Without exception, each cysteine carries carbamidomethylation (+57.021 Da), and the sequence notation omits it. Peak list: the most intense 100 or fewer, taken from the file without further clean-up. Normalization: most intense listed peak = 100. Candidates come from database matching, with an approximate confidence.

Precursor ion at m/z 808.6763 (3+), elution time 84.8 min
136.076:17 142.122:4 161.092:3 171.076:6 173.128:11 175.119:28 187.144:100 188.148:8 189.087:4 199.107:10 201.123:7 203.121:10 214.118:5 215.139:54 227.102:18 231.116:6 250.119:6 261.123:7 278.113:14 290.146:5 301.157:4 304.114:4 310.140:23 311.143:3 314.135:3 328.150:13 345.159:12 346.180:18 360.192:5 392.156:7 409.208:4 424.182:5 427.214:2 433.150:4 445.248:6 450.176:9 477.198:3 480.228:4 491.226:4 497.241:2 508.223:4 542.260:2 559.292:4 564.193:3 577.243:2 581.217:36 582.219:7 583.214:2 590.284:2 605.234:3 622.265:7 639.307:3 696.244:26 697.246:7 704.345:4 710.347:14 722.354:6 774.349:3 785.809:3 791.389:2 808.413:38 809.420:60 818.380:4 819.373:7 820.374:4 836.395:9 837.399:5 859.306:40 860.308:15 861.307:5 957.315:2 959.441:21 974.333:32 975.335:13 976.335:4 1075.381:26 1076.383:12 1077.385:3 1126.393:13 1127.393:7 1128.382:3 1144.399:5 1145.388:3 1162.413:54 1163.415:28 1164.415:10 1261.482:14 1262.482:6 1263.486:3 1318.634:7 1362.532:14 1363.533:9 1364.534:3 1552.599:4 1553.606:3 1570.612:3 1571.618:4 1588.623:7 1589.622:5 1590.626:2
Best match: TIMVNYNPETVSTDYDMCDR
Probability: 99%
Other contenders: none in contention
Modifications: only the fixed ones | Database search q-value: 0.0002
Assignments:
- 136.08: imm Y
- 161.09: internal ST-28
- 171.08: internal ST-18
- 173.13: internal TV-28
- 175.12: y1
- 187.14: a2
- 188.15: a2 M+1
- 189.09: internal ST
- 199.11: internal PE-28
- 201.12: internal TV
- 203.12: internal MV-28
- 214.12: internal VN
- 215.14: b2
- 227.10: internal PE
- 231.12: internal MV
- 250.12: internal NY-28
- 278.11: internal NY
- 290.15: y2
- 304.11: internal STD
- 310.14: internal PET-18
- 311.14: internal PET-18 M+1
- 328.15: internal PET
- 345.16: internal MVN
- 346.18: b3
- 392.16: internal NYN
- 433.15: y3-17
- 445.25: b4
- 450.18: y3
- 491.23: internal VNYN
- 508.22: internal MVNY
- 542.26: b5-17
- 559.29: b5
- 564.19: y4-17
- 581.22: y4
- 582.22: y4 M+1
- 696.24: y5
- 697.25: y5 M+1
- 704.35: b6-18
- 722.35: b6
- 785.81: y13-18(2+)
- 818.38: b7-18
- 819.37: b7-17
- 820.37: b7-17 M+1
- 836.40: b7
- 837.40: b7 M+1
- 859.31: y6
- 860.31: y6 M+1
- 861.31: y6 M+2
- 957.32: y7-17
- 974.33: y7
- 975.34: y7 M+1
- 976.34: y7 M+2
- 1075.38: y8
- 1076.38: y8 M+1
- 1077.39: y8 M+2
- 1144.40: y9-18
- 1145.39: y9-17
- 1162.41: y9
- 1163.42: y9 M+1
- 1164.42: y9 M+2
- 1261.48: y10
- 1262.48: y10 M+1
- 1263.49: y10 M+2
- 1362.53: y11
- 1363.53: y11 M+1
- 1364.53: y11 M+2
- 1570.61: y13-18
- 1571.62: y13-18 M+1
- 1588.62: y13
- 1589.62: y13 M+1
- 1590.63: y13 M+2

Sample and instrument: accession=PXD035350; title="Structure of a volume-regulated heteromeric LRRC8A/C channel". The study's record names Homo sapiens and Mus musculus. Proteins were cut into peptides with trypsin. Spectra from Orbitrap Exploris 480.